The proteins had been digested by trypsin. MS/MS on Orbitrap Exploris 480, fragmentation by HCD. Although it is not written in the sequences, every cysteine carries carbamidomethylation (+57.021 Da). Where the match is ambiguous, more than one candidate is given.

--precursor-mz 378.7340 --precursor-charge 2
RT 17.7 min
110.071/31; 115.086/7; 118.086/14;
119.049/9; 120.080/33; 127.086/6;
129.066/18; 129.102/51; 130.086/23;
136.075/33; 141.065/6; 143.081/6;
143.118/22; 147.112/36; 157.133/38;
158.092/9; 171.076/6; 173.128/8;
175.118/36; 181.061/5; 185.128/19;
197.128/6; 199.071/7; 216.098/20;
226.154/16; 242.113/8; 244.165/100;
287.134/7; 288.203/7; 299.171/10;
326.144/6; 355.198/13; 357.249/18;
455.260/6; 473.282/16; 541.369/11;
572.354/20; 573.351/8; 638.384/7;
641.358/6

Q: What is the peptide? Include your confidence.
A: TNALLPK (confident, 99%)

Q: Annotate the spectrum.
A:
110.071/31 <unknown>; 115.086/7 <unknown>; 118.086/14 <unknown>;
119.049/9 <unknown>; 120.080/33 <unknown>; 127.086/6 <unknown>;
129.066/18 <unknown>; 129.102/51 <y1-18>; 130.086/23 <y1-17>;
136.075/33 <unknown>; 141.065/6 <unknown>; 143.081/6 <unknown>;
143.118/22 <unknown>; 147.112/36 <y1>; 157.133/38 <unknown>;
158.092/9 <unknown>; 171.076/6 <unknown>; 173.128/8 <unknown>;
175.118/36 <unknown>; 181.061/5 <unknown>; 185.128/19 <unknown>;
197.128/6 <unknown>; 199.071/7 <b2-17>; 216.098/20 <b2>;
226.154/16 <y2-18>; 242.113/8 <unknown>; 244.165/100 <y2>;
287.134/7 <b3>; 288.203/7 <unknown>; 299.171/10 <int. NAL>;
326.144/6 <unknown>; 355.198/13 <unknown>; 357.249/18 <y3>;
455.260/6 <unknown>; 473.282/16 <unknown>; 541.369/11 <y5>;
572.354/20 <unknown>; 573.351/8 <unknown>; 638.384/7 <y6-17>;
641.358/6 <unknown>

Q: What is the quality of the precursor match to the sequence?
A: The theoretical m/z is 378.7343, which gives an error of -0.9 ppm.

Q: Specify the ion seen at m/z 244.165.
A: That's y2 at m/z 244.165, in other words the last 2 residues (PK), charge 1+.